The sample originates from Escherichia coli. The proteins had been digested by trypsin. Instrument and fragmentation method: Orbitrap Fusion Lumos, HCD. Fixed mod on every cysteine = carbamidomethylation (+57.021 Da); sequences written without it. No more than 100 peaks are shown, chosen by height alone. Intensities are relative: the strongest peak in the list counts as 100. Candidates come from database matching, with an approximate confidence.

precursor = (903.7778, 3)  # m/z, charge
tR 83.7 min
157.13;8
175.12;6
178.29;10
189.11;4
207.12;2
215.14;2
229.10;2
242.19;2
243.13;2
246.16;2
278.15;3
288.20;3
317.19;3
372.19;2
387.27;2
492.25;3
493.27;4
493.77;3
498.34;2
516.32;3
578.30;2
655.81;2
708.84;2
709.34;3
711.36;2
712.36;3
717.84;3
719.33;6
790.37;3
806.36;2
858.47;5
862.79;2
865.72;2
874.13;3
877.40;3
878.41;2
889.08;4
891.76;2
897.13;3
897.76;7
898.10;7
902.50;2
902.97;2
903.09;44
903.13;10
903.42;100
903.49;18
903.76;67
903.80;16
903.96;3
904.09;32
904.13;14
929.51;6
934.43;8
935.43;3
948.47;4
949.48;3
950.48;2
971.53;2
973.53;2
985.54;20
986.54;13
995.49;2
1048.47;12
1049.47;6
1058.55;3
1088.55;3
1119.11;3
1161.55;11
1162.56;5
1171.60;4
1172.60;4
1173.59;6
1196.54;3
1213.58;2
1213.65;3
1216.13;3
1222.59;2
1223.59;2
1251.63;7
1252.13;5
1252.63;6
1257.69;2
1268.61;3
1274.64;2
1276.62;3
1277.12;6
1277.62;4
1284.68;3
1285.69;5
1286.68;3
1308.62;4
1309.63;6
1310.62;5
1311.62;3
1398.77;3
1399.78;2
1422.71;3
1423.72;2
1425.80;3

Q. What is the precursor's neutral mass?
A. The expression (m/z − 1.00728) × 3 evaluates to 2708.312 Da.

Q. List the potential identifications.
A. GNISPSAELFYEDLDEADNIEVIR
Match confidence: 90%

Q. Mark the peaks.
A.
  175.12 y1
  288.20 y2
  372.19 b4
  387.27 y3
  516.32 y4
  858.47 y7
  897.76 parent-H2O³⁺
  898.10 parent-H2O³⁺ iso1
  929.51 y8
  1058.55 y9
  1161.55 b11-H2O
  1162.56 b11-H2O iso1
  1173.59 y10
  1308.62 b12
  1309.63 b12 iso1
  1310.62 b12 iso2
  1311.62 b12 iso3

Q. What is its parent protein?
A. UPF0162 protein YchA (ychA, P0AGM6), residues 158 to 181.